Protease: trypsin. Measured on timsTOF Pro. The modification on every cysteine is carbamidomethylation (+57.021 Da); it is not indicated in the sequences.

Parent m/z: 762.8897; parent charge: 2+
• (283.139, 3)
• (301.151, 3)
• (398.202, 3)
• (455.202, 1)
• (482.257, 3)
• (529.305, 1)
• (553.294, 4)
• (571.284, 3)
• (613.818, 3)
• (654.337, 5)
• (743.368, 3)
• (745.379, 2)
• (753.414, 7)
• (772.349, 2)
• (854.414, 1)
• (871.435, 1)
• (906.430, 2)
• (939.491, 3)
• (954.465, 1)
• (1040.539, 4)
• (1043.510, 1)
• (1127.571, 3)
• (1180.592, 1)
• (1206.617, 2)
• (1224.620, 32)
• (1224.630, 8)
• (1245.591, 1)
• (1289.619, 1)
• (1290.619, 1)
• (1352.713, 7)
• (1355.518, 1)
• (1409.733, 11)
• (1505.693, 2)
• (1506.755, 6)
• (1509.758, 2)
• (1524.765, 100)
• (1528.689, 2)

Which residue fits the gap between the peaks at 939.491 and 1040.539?
The distance between the peaks is 101.048, which fits the residue mass of threonine (T), 101.048.

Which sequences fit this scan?
DGKPSTWVTAYTAK
Estimated probability: 99%
Also possible: nothing close

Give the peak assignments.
{"y4": 482.257, "y5": 553.294, "y6": 654.337, "y7": 753.414, "y8": 939.491, "y9": 1040.539, "y10": 1127.571, "y11": 1224.630, "y12": 1352.713, "y13": 1409.733, "b3": 301.151, "b4": 398.202, "b7": 772.349, "b8": 871.435, "b10": 1043.510, "y11-H2O": 1206.617, "b3-H2O": 283.139, "b8-NH3": 854.414, "b9-H2O": 954.465, "b12-H2O": 1289.619, "b12-NH3": 1290.619, "p": 1524.765, "internal PSTWV": 571.284}